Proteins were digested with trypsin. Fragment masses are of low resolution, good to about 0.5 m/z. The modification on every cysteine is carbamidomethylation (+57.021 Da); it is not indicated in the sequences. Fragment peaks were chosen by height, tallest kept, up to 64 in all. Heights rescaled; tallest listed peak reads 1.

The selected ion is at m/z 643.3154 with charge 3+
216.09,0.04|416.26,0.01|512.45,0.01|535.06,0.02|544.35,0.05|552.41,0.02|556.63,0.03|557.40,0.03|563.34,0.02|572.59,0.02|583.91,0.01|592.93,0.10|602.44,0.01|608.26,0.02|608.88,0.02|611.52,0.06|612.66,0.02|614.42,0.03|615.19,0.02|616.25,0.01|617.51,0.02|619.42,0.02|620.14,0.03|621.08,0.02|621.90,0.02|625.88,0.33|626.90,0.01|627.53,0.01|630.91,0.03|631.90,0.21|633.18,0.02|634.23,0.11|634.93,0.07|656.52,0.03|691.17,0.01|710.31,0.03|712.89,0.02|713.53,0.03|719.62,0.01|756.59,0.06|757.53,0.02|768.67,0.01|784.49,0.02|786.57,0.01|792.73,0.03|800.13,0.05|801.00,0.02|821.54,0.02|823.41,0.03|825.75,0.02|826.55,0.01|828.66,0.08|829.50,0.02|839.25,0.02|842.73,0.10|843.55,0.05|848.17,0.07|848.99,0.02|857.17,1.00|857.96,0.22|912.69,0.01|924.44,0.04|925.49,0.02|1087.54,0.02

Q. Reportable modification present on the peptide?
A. Negative.

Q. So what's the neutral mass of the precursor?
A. Take the m/z, subtract 1.00728, multiply what remains by 3, and you get 1926.924 Da.

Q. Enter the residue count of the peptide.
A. 18 residues in total.

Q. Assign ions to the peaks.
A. 216.09 [b2] | 614.42 [y17^3] | 656.52 [y11^2] | 712.89 [y12^2] | 756.59 [y13^2] | 828.66 [y15^2] | 857.17 [y16^2]

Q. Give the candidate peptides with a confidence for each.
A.
  SQGGSSLQDGNIEVMLHR 0.99

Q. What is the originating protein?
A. Alpha-mannosidase (A0A8W8ILW0), residues 791 to 808 (other genes whose proteins hold it: 1).

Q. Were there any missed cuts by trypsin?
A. Missed sites: 0.

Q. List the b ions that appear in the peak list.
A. b2.